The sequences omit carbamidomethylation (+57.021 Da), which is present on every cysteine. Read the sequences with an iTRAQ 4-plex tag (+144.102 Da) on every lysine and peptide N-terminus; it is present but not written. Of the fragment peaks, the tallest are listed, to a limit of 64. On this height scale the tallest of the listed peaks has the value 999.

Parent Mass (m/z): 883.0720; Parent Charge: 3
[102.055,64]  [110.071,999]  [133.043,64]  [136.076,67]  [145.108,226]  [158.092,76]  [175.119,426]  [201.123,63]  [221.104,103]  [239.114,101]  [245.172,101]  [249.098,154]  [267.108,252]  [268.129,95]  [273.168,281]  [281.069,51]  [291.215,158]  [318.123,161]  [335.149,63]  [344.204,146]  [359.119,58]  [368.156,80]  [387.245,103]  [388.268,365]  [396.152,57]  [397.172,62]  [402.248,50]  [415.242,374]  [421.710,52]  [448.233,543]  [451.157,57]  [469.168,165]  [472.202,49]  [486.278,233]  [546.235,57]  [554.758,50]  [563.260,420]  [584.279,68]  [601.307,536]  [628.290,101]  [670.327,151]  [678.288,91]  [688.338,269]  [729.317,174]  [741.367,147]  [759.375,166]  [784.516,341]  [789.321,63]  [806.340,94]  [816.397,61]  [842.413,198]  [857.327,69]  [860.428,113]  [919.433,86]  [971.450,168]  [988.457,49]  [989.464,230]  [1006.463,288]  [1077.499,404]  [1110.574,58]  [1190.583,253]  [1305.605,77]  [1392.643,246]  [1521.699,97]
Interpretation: QAAADSATEHESDIASLQDDLCR - 99%
Formula: C103[13C]3H171N32[15N]O44S | Theoretical neutral mass: 2646.1949 Da | Mass error: -0.3 ppm | Matched intensity: 85% | Bonds covered: 21 of 22 | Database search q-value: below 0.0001 | Source protein: Coiled-coil domain-containing protein 136 (Ccdc136, Q3TVA9) | Protein positions: 153-175 | Protein's organism: Mus musculus | Measured neutral mass: 2646.194 Da | Residues whose order the peaks leave open: H10-E11
Annotated peaks: imm(E) = 102.06, imm(H) = 110.07, imm(C(cam)) = 133.04, whole tag = 145.11, y1-NH3 = 158.09, y1 = 175.12, SL internal = 201.12, EH-CO internal = 239.11, a1 = 245.17, EH-H2O internal = 249.10, EH internal = 267.11, b1 = 273.17, y2-NH3 = 318.12, y2 = 335.15, b2 = 344.20, QDD internal = 359.12, TEH internal = 368.16, a3 = 387.25, EHE internal = 396.15, b3 = 415.24, y3 = 448.23, HESD internal = 469.17, LQDD internal = 472.20, b4 = 486.28, y4-NH3 = 546.24, b10-H2O++ = 554.76, y4 = 563.26, b5-NH3 = 584.28, b5 = 601.31, b11++ = 628.29, b6-H2O = 670.33, y5 = 678.29, b6 = 688.34, b13++ = 729.32, b7-H2O = 741.37, b7 = 759.38, y6-NH3 = 789.32, y6 = 806.34, b8-H2O = 842.41, b8 = 860.43, y7 = 919.43, b9-H2O = 971.45, y8-H2O = 988.46, b9 = 989.46, y8 = 1006.46, y9 = 1077.50, y10 = 1190.58, y11 = 1305.61, y12 = 1392.64

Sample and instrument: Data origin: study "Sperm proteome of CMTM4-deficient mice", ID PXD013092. The specimen is from Mus musculus. Sample conditions: material: sperm; itraq mix: Cmtm4 knockout and wild type. Enzymatic digestion was performed using trypsin. Which instrument? Q Exactive.